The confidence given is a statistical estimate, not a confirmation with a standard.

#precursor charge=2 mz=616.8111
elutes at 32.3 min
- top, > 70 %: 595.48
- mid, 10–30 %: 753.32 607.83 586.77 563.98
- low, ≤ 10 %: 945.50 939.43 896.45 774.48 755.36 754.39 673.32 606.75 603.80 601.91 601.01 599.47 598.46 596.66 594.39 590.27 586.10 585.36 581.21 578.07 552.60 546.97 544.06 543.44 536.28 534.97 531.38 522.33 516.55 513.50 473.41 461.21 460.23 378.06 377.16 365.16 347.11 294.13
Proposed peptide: (carb)-PFGNTHNKFK
Reliability: 40%
Observed mass: 1231.608 Da
Interpreted peaks: precursor-H2O++ (607.83)

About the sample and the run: The analysed material came from Mus musculus. Proteins were proteolysed with trypsin. Fragmentation was carried out by CID, with LTQ Orbitrap Elite as the instrument. Fragment m/z values are accurate only to about 0.5.